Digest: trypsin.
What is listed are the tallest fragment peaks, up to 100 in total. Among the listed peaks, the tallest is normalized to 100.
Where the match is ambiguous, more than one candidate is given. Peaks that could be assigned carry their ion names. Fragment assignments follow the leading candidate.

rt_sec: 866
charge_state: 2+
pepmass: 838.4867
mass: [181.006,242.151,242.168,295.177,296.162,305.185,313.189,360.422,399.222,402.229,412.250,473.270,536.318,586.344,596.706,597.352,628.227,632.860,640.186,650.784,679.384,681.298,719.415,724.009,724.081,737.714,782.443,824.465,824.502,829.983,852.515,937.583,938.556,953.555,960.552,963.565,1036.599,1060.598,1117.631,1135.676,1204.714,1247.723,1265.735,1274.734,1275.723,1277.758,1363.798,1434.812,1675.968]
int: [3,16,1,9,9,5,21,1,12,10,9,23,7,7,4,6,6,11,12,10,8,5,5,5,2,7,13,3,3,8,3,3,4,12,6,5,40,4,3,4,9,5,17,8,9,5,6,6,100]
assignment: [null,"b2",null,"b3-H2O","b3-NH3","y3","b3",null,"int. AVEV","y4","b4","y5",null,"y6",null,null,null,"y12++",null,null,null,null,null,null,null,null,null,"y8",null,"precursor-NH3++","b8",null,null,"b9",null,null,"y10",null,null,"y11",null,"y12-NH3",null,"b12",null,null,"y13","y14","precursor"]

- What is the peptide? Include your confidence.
  LQAVEVVITHLAPGTK (secure, 99%)

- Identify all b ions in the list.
  b2, b3, b4, b8, b9 and b12.

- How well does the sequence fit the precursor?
  By calculation the m/z is 838.4907, which means an error of -4.8 ppm.

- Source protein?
  Calcium-regulated heat stable protein 1 (Carhsp1, Q9CR86), residues 122 to 137.